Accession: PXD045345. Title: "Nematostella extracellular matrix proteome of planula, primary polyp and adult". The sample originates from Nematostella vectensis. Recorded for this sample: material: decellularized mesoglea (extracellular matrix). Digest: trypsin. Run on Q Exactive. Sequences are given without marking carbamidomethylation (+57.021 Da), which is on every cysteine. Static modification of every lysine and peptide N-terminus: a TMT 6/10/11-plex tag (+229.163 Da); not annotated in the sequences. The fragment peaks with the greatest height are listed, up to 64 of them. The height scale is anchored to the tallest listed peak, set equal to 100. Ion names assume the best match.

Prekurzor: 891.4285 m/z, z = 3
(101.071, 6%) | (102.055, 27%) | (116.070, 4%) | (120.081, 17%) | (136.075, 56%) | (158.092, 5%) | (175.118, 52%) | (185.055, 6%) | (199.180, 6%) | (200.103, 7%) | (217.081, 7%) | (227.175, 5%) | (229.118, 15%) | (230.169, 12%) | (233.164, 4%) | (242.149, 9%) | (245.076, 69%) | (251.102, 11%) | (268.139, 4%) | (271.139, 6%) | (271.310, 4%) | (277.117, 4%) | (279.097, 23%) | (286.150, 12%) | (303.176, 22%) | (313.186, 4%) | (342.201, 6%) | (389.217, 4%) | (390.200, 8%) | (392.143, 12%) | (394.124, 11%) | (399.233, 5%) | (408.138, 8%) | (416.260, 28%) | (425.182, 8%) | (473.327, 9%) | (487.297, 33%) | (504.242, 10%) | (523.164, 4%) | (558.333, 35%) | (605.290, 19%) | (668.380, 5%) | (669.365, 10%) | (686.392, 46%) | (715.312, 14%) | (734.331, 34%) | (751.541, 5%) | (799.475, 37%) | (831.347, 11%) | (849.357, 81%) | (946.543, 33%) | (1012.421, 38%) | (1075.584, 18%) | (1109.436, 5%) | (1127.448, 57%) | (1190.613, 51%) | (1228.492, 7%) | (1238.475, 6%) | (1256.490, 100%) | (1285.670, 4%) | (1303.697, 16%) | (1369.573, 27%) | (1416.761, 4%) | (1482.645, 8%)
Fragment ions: 175.118 is y1, 303.176 is y2, 416.260 is y3, 487.297 is y4, 558.333 is y5, 686.392 is y6, 799.475 is y7, 946.543 is y8, 1075.584 is y9, 1190.613 is y10, 1303.697 is y11, 390.200 is b1, 504.242 is b2, 605.290 is b3, 734.331 is b4, 849.357 is b5, 1012.421 is b6, 1127.448 is b7, 1256.490 is b8, 1369.573 is b9, 1482.645 is b10, 158.092 is y1-NH3, 286.150 is y2-NH3, 399.233 is y3-NH3, 669.365 is y6-NH3, 831.347 is b5-H2O, 1109.436 is b7-H2O, 1238.475 is b8-H2O, 1228.492 is a8, 199.180 is internal LI-CO, 200.103 is internal QA, 217.081 is internal ED-CO, 227.175 is internal LI, 229.118 is internal ID, 242.149 is internal IQ, 245.076 is internal ED, 251.102 is internal DY-CO, 271.139 is internal QAA, 277.117 is internal EF, 279.097 is internal DY, 313.186 is internal IQA, 342.201 is internal LID, 389.217 is internal FIQ, 392.143 is internal DEF, 394.124 is internal DYD, 408.138 is internal EDY, 523.164 is internal EDYD, 101.071 is Imm-Q, 102.055 is Imm-E, 120.081 is Imm-F, 136.075 is Imm-Y, 230.169 is tag ion
Peptide call: CNTEDYDELIDEFIQAALQR
Confidence in the match: confident
Modifications: only the fixed ones
Molecular formula: C112[13C]4H179N28[15N]O41S
Mass error: -0.1 ppm
Intensity explained: 94%
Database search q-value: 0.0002
Neutral mass: 2671.264 Da